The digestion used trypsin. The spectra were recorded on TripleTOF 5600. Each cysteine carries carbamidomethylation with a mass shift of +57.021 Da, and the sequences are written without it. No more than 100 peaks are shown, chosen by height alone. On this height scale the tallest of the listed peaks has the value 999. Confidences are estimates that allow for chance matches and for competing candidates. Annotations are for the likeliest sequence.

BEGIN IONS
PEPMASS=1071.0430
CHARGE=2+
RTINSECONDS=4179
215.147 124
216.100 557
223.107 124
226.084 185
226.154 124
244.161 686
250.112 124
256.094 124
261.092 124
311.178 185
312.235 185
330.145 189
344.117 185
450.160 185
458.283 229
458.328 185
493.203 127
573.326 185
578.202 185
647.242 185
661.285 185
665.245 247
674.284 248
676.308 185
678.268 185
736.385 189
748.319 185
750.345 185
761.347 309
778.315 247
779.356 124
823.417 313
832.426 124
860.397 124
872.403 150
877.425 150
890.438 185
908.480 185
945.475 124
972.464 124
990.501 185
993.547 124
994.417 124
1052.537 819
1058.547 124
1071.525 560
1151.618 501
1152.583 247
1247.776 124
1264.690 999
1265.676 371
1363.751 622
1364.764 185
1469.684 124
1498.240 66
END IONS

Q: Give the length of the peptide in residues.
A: 19 residues in total.

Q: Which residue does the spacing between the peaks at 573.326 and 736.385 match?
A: A gap of 163.059 fits tyrosine (Y), residue mass 163.063.

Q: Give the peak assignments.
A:
mz,ion
1264.690,y11
1052.537,y9
244.161,y2
1363.751,y12
216.100,b2
1151.618,y10
823.417,y7
665.245,b6
330.145,b3
736.385,y6
450.160,int(NYDG)
573.326,y5
647.242,b6-H2O
990.501,b9
1364.764,y12 isotope
877.425,b8
493.203,b4
226.154,y2-H2O
860.397,b8-NH3
972.464,b9-H2O

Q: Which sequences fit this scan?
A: SQNYDGIVLVTQSYDTLPK
Confidence: 99%

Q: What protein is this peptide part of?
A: DNA sliding clamp PCNA (zgc:152830, A0A8C7Q5C0), residues 16 to 34 (other genes whose proteins hold it: 1).